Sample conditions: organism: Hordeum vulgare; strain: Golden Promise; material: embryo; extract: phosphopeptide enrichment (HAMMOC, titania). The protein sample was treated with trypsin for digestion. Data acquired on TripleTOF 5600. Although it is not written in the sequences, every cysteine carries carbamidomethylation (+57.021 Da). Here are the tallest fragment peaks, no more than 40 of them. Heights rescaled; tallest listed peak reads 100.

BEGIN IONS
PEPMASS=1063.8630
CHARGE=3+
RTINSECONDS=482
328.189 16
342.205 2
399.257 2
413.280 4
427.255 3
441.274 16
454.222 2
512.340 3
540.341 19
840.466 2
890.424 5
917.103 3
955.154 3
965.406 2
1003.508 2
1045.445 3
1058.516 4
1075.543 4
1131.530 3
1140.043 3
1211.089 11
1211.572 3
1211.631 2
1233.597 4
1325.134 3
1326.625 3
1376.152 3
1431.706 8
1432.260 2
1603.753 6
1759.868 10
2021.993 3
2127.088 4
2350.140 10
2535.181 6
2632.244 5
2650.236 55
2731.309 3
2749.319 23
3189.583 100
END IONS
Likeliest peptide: VDILVN(+0.98)NAAEQYVRPCITEITEQDLER (tentative); else VDILVNN(+0.98)AAEQYVRPCITEITEQDLER (tentative)
Localization is not certain.
Neutral mass: 3188.567 Da
Peak assignments for the first candidate:
3189.58 → prec
2650.24 → y22
2749.32 → y23
540.34 → b5
328.19 → b3
441.27 → b4
1211.09 → y20^2
1759.87 → y14
2350.14 → y19
1431.71 → y24^2
1603.75 → y13
2535.18 → y21
2632.24 → y22-H2O
890.42 → y7
1233.60 → y10
413.28 → a4
1075.54 → y17^2
2021.99 → y16
2731.31 → y23-H2O
1140.04 → y18^2
1131.53 → y18-NH3^2
1003.51 → y8
342.21 → internal DIL